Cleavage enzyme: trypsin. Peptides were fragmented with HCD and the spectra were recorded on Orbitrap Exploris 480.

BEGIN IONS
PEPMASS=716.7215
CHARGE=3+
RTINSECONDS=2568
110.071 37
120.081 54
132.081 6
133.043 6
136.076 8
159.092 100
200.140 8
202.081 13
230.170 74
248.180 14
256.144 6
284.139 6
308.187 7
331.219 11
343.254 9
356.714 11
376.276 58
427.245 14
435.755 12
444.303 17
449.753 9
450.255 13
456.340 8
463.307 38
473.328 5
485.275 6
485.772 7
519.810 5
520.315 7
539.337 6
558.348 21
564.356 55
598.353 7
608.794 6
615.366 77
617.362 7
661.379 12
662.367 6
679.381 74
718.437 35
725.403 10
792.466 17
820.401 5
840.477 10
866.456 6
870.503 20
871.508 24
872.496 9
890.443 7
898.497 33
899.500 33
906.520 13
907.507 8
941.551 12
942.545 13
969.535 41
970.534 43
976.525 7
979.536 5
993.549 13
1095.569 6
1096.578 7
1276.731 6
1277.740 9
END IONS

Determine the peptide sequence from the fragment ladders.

The precursor's neutral mass is 2147.143 Da, given m/z 716.7215 and charge 3+.

Start at 19.018 (water plus a proton) and follow the y series from the C-terminus:
y1 376.276: +357.258 = K(+229.16)
y2 463.307: +87.031 = S
y3 564.356: +101.049 = T
y4 679.381: +115.025 = D
y5 792.466: +113.085 = L/I
y6 906.520: +114.054 = N
y7 993.549: +87.029 = S
Between the last y ion and the whole peptide (MH+): 1154.60 = a gap that this step does not resolve

The b ions, taken from the N-terminus, build up from a proton (1.007):
b1 331.219: +330.212 = T with the terminal +229.16
b2 444.303: +113.084 = L/I
b3 558.348: +114.045 = N
b4 615.366: +57.018 = G
b6 898.497: +283.131 = a gap that fits P + W (order open)
b7 969.535: +71.038 = A

b 969.535 plus y 993.549 differs from the neutral mass plus two protons by 186.07 = W

From these steps alone: (tmt)-TLNG[283.131 Da]AWSNLDTSK(tmt). Each L may be isoleucine.

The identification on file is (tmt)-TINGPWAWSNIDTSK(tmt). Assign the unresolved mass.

Gap 283.131 -> PW (283.132)
The whole peptide comes to 2147.142 Da, against 2147.143 measured.

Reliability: 99%
Fragment annotation:
m/z 159.092: imm. W
m/z 202.081: SN internal
m/z 230.170: tag ion
m/z 256.144: PW-CO internal
m/z 284.139: PW internal
m/z 331.219: b1
m/z 376.276: y1
m/z 444.303: b2
m/z 463.307: y2
m/z 558.348: b3
m/z 564.356: y3
m/z 615.366: b4
m/z 661.379: y4-H2O
m/z 679.381: y4
m/z 792.466: y5
m/z 870.503: a6
m/z 898.497: b6
m/z 899.500: b6 iso1
m/z 906.520: y6
m/z 969.535: b7
m/z 970.534: b7 iso1
m/z 976.525: y7-NH3
m/z 993.549: y7